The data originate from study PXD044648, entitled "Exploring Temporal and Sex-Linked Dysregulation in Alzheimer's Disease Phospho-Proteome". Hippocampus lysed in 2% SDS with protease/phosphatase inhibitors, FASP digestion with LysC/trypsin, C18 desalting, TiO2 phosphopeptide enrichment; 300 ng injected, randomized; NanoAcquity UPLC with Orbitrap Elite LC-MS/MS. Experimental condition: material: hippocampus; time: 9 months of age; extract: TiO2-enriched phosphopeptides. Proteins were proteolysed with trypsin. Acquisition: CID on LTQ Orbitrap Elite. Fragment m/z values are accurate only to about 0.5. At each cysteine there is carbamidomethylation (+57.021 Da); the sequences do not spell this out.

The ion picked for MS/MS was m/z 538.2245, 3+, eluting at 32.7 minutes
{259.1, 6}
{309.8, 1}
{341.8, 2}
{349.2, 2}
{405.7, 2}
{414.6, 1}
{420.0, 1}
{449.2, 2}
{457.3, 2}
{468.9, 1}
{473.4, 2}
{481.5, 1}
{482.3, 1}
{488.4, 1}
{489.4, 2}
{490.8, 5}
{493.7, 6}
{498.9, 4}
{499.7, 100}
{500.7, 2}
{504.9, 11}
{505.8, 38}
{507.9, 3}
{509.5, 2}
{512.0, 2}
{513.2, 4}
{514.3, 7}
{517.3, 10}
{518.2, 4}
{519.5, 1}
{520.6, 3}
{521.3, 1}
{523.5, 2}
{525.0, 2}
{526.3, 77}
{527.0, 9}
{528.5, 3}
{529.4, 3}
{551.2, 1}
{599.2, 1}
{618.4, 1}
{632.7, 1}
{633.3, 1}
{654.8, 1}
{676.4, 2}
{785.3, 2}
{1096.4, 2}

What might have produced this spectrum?
- HDTSASTQS[Phospho]TPASSR (strong)
- HDTSAST[Phospho]QSTPASSR (very weak)
The doubt is over which residue is modified.

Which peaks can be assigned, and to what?
259.1 (y5 2+), 405.7 (b8-H2O 2+), 449.2 (b9-H3PO4 2+), 457.3 (y8 2+), 499.7 (b10-H3PO4 2+), 505.8 (p-H3PO4 3+), 507.9 (y9 2+), 517.3 (y5), 518.2 (y5 13C), 785.3 (y7)

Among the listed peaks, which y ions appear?
y5, y7, y8 and y9.

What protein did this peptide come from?
Spectrin beta chain, non-erythrocytic 1 (Sptbn1, Q62261), residues 2310 to 2324.

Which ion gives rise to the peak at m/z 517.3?
The peak at m/z 517.3 is y5: the last 5 residues (PASSR), charge 1+.